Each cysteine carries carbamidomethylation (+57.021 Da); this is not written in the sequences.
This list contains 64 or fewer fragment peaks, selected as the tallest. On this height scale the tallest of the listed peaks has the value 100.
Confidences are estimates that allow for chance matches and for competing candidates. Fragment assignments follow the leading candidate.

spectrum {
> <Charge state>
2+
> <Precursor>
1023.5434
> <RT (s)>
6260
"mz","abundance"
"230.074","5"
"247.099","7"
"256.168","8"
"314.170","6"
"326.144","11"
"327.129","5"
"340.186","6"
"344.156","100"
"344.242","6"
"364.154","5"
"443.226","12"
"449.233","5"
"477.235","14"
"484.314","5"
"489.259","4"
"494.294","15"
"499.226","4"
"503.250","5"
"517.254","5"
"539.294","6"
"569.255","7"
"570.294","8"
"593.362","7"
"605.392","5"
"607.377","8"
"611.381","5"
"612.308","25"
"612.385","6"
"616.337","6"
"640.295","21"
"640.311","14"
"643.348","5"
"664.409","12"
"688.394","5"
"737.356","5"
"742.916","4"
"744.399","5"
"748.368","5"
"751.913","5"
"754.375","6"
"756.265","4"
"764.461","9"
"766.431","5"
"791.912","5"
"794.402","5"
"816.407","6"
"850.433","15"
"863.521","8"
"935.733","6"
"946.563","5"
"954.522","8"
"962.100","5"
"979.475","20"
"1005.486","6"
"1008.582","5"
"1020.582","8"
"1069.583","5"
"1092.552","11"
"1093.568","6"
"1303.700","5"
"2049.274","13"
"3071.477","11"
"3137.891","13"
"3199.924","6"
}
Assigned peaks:
247.099 y2 +NN
344.156 y3 +P
443.226 y4 +V
643.348 y6 +VT
744.399 y7 +T
954.522 y9 +PL
314.170 b3 +LEA
477.235 b4 +Y
640.295 b5 +Y
737.356 b6 +P
850.433 b7 +L
979.475 b8 +E
1092.552 b9 +L
230.074 y2-NH3
326.144 y3-H2O
327.129 y3-NH3
340.186 int. PLE
503.250 int. YPLE
Potential peptides:
  LEAYYPLELPLTVTVPNN | confident
Mods: none
Elemental formula: C96H148N20O29
Backbone bonds with an ion: 12 of 17
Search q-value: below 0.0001
Protein match: Putative glutathione S-transferase C460.02c (SPBC460.02c, B5BP46)
Location: 203-220
Organism: Schizosaccharomyces pombe

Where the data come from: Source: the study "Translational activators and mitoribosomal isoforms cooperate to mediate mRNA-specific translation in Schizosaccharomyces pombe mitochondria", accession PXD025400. In terms of species, the sample is from Schizosaccharomyces pombe 927. Digestion protease: trypsin. MS instrument: timsTOF Pro.